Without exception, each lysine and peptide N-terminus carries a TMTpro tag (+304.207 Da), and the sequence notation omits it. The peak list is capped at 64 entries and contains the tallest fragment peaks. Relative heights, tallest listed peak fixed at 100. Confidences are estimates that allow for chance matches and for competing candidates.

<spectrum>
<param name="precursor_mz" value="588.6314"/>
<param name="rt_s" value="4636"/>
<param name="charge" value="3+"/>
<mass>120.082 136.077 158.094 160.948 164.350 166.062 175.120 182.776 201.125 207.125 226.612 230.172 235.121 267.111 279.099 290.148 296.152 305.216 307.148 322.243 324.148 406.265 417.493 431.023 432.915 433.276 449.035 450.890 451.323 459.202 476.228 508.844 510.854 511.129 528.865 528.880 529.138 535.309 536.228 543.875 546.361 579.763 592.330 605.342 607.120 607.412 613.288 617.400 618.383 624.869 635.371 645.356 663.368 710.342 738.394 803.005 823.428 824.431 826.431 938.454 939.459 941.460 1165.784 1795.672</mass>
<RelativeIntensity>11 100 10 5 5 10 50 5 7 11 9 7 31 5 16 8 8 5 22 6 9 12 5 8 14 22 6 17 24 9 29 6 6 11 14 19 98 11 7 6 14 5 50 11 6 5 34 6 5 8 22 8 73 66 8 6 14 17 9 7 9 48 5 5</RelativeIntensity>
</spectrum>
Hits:
* TEGAYDLPHWDR (99%)
Calculated mass: 1762.8599 Da
Precursor mass error: +7.0 ppm
Explained intensity: 61%
Backbone bonds with an ion: 11 of 11
Protein: Discoidin, CUB and LCCL domain-containing protein 2 (Dcbld2, Q91ZV3)
Precursor neutral mass: 1762.872 Da
Order not fixed by the main ion series: none
Labelled peaks: y1 at 175.12; y2 at 290.15; y3 at 476.23; y4 at 613.29; y4²⁺ at 307.15; y5 at 710.34; y6 at 823.43; y7 at 938.45; b1 at 406.27; b2 at 535.31; b3 at 592.33; b4 at 663.37; b5 at 826.43; b6 at 941.46; y1-NH3 at 158.09; y3-NH3 at 459.20; b4-H2O at 645.36; a4 at 635.37; int(PH-CO) at 207.13; int(PH) at 235.12; int(YD) at 279.10; int(HW-CO) at 296.15; int(HW) at 324.15; int(PHWD) at 536.23; imm Y at 136.08; tag ion at 305.22

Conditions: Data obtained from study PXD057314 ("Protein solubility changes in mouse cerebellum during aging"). Organism: Mus musculus. The sample: run type: fraction series; material: cerebellum; fraction: 54. Proteins were cut into peptides with trypsin. Instrument: Orbitrap Exploris 480 (fragmentation by HCD).